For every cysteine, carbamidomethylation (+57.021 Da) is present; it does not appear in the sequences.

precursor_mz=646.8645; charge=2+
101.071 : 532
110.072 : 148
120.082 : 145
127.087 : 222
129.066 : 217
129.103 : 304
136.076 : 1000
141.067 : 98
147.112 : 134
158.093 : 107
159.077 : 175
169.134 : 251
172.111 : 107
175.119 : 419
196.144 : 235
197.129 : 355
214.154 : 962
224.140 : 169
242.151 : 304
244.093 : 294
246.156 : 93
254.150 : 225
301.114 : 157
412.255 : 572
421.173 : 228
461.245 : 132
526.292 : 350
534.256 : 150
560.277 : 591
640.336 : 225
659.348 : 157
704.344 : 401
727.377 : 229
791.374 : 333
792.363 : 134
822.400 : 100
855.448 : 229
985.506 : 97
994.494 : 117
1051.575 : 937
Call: QIPVQDVTPPAK (high)
Elemental formula: C58H97N15O18 | Precursor mass error: +0.7 ppm | Share of listed intensity explained: 39% | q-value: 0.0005 | Source protein: Probable ferredoxin (PA1551, Q9I3G6) | Precursor neutral mass: 1291.714 Da
Assignments: y1 +K 147.112 | y4 +PPA 412.255 | y8 855.448 | y10 +PV 1051.575 | y10²⁺ 526.292 | b2 +QI 242.151 | y1-H2O 129.103 | b2-H2O 224.140 | a1 101.071 | a2 214.154

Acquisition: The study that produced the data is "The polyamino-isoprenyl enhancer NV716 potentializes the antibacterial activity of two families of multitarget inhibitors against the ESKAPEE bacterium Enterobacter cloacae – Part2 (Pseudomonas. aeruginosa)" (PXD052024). The analysed material came from Pseudomonas aeruginosa BWHPSA046. Sample details: strain: PAO1; material: total cell lysate; extract: streptavidin enrichment of desthiobiotin-clicked proteins. Protease for the digest: trypsin. MS instrument: Q Exactive Plus. The software merged each recognised isotope cluster into one peak at charge 1.